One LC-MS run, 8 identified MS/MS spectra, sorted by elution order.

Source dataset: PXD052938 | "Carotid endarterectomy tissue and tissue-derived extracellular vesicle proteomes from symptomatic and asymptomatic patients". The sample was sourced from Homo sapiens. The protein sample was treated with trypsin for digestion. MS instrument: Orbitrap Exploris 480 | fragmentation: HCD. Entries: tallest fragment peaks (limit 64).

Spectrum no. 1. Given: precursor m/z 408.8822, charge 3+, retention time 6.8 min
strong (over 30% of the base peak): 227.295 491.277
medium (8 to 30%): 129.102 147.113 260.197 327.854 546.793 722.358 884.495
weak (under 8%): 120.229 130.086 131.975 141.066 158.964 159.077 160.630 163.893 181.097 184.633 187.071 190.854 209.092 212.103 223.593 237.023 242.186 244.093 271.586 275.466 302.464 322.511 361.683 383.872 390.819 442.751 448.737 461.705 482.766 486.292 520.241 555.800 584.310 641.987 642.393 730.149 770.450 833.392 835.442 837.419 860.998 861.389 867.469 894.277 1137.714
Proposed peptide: GGEPNQRPELK
Reliability: secure
Not ruled out: none
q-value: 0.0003; Observed mass: 1223.625 Da; Residues the ladder does not order: P8-E9
Ions assigned:
129.10	y(1)-H2O
130.09	y(1)-NH3
147.11	y(1)
159.08	GE-CO internal
187.07	GE internal
212.10	PN internal
242.19	y(2)-H2O
244.09	b(3)
260.20	y(2)
327.85	y(8)^3
442.75	y(7)^2
482.77	y(8)-NH3^2
486.29	y(4)
491.28	y(8)^2
546.79	y(9)-H2O^2
555.80	y(9)^2
584.31	y(10)^2
642.39	y(5)
722.36	PNQRPE internal
770.45	y(6)
867.47	y(7)-NH3
884.50	y(7)

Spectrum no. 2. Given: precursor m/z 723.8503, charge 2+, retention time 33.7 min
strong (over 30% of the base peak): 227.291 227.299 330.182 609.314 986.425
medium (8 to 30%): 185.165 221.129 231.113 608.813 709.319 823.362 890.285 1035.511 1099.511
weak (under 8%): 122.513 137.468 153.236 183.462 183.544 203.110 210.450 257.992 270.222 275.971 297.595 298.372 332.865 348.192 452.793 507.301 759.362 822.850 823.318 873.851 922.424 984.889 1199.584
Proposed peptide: FTVIYNEQM(ox)ASK
Reliability: probable
Not ruled out: none
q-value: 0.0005; Observed mass: 1445.686 Da; Residues the ladder does not order: F1-V3, E7-K12
Ions assigned:
221.13	a(2)
231.11	b(2)-H2O
330.18	b(3)-H2O
348.19	b(3)
709.32	y(6)
759.36	y(7)-CH4SO
823.36	y(7)
922.42	y(8)-CH4SO
986.43	y(8)
1035.51	y(9)-CH4SO
1099.51	y(9)

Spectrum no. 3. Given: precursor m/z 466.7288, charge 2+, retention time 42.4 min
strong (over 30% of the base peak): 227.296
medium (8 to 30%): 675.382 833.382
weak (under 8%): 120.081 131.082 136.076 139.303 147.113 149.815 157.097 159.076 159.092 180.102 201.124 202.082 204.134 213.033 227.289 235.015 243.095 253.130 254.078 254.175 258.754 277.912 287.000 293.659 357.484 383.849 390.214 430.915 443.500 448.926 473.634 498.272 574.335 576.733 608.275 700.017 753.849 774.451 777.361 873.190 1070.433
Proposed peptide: VGDYFFGK
Reliability: probable
Not ruled out: none
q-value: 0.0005; Observed mass: 931.443 Da; Residues the ladder does not order: D3-Y4
Ions assigned:
120.08	imm F
136.08	imm Y
147.11	y(1)
157.10	b(2)
204.13	y(2)
498.27	y(4)
833.38	y(7)

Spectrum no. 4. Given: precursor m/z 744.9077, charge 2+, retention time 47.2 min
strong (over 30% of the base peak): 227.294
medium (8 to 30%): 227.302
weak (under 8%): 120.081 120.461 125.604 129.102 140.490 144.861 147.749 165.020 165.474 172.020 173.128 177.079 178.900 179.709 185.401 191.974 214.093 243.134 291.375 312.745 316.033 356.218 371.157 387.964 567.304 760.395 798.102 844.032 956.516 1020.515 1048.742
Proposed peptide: LELLLM(ox)DNLRDK
Reliability: probable
Not ruled out: none
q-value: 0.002; Observed mass: 1487.801 Da; Residues the ladder does not order: L1-E2, L5-M6, D7-K12
Ions assigned:
129.10	y(1)-H2O
243.13	b(2)
356.22	b(3)
567.30	y(9)^2
760.40	y(6)
956.52	y(8)-CH4SO
1020.52	y(8)

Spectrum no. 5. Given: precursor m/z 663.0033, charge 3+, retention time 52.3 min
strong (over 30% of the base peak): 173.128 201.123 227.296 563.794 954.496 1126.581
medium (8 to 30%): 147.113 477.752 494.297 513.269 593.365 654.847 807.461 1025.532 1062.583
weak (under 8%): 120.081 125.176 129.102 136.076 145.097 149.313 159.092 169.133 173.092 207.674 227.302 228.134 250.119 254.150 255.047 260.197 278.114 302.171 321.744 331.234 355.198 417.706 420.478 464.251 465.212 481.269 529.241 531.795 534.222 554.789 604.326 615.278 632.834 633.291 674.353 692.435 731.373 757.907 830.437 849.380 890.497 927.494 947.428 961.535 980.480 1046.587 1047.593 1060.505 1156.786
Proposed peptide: YEVHPYGTLPVGPGPEFK
Reliability: probable
Not ruled out: none
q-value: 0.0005; Observed mass: 1985.988 Da; Residues the ladder does not order: Y1-H4, P5-T8, P13-F17
Ions assigned:
120.08	imm F
129.10	y(1)-H2O
136.08	imm Y
147.11	y(1)
464.25	y(9)^2
465.21	b(8)-H2O^2
529.24	b(4)
674.35	y(6)
731.37	y(7)
830.44	y(8)
927.49	y(9)
947.43	b(8)
1060.51	b(9)
Likely also present: TVTAM(ox)DVVYALK [z=2] - b(2) 201.12, y(2) 260.20, b(3) 302.17, y(3) 331.23, y(4) 494.30, y(5) 593.37, y(6) 692.44, y(7) 807.46, y(8) 954.50, y(9) 1025.53, y(10) 1126.58

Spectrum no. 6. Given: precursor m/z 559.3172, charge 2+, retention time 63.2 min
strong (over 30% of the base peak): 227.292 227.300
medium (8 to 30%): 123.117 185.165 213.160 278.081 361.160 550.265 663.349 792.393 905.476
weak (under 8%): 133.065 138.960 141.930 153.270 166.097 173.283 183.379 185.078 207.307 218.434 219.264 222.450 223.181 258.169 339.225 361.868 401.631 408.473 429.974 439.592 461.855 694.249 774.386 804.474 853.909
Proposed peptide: VLIELDKC(cam)K
Reliability: secure
Not ruled out: none
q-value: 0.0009; Observed mass: 1116.620 Da; Residues the ladder does not order: V1-L2, D6-K9
Ions assigned:
185.17	a(2)
213.16	b(2)
550.27	y(4)
663.35	y(5)
774.39	y(6)-H2O
792.39	y(6)
905.48	y(7)

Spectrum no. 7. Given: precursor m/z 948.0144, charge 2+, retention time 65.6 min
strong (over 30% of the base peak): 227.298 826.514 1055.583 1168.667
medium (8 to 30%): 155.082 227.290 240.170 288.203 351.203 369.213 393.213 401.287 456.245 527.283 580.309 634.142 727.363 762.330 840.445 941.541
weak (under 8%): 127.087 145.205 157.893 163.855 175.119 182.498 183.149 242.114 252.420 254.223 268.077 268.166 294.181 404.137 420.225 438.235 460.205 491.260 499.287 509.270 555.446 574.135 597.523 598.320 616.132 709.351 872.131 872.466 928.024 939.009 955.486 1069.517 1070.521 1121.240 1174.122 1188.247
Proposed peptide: GPITSAAELNDPQSILLR
Reliability: secure
Not ruled out: none
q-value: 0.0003; Observed mass: 1894.014 Da; Residues the ladder does not order: G1-P2, P12-I15
Ions assigned:
127.09	a(2)
155.08	b(2)
175.12	y(1)
240.17	a(3)
268.17	b(3)
288.20	y(2)
351.20	b(4)-H2O
369.21	b(4)
401.29	y(3)
438.24	b(5)-H2O
456.25	b(5)
499.29	a(6)
509.27	b(6)-H2O
527.28	b(6)
580.31	b(7)-H2O
598.32	b(7)
709.35	b(8)-H2O
727.36	b(8)
826.51	y(7)
840.45	b(9)
939.01	parent-H2O^2
941.54	y(8)
1055.58	y(9)
1069.52	b(11)
1070.52	b(11) M+1
1168.67	y(10)

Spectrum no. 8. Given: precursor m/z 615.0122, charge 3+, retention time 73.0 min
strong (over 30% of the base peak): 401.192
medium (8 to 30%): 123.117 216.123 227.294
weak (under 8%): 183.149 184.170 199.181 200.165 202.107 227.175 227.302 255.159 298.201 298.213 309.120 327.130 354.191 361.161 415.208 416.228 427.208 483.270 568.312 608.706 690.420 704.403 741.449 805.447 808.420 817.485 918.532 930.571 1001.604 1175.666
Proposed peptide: ESQPLLGTVIDGM(ox)LLLK
Reliability: probable
Not ruled out: none
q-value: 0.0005; Observed mass: 1842.015 Da; Residues the ladder does not order: E1-L6, G7-V9, G12-K17
Ions assigned:
327.13	b(3)-H2O
690.42	y(6)
741.45	y(14)-NH3^2
805.45	y(7)
808.42	b(8)-H2O
918.53	y(8)
1175.67	y(11)